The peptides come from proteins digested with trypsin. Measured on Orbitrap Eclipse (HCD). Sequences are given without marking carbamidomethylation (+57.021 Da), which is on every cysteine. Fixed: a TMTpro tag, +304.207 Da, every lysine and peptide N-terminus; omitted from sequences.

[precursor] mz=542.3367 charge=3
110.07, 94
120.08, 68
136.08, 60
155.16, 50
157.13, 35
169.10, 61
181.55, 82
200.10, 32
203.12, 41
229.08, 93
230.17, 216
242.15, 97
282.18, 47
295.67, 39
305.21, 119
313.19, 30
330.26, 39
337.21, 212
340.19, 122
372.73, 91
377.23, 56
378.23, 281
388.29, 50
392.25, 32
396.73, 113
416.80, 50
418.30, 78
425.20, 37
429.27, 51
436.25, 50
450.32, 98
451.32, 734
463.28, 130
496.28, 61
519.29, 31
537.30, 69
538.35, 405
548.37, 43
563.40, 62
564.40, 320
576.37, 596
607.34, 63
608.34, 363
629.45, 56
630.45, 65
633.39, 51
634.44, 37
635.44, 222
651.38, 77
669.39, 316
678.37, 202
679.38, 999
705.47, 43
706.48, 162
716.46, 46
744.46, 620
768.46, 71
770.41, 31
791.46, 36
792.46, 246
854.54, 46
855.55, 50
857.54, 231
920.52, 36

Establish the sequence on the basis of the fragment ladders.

The precursor has m/z 542.3367 and charge 3+, which gives a neutral mass of 1623.988 Da.

The y series goes from the C-terminus, and its starting value is water plus a proton (19.018):
y1 451.32: +432.30 = K(+304.21)
y2 538.35: +87.03 = S
y3 669.39: +131.04 = M
y4 768.46: +99.07 = V
Gap between the last y ion and the whole peptide (MH+): 856.54 = a gap, left open

Start at 1.007 (a proton) and follow the b series from the N-terminus:
b1 392.25: +391.24 = S with the terminal +304.21
b2 463.28: +71.03 = A
b3 576.37: +113.09 = L/I
b5 744.46: +168.09 = a gap (could be A + P, in either order)
b6 857.54: +113.08 = L/I

That gives SAL[168.09]LVMSK; these steps do not settle the rest. L = Leu or Ile.

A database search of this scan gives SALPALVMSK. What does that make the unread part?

- PA: calculated 168.090, observed 168.09
The whole peptide comes to 1623.988 Da, against 1623.988 measured.

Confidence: 99%
Fragment matches:
* 282.18 = int ALP
* 305.21 = tag ion
* 392.25 = b1
* 451.32 = y1
* 463.28 = b2
* 538.35 = y2
* 548.37 = a3
* 576.37 = b3
* 651.38 = y3-18
* 669.39 = y3
* 716.46 = a5
* 744.46 = b5
* 768.46 = y4
* 857.54 = b6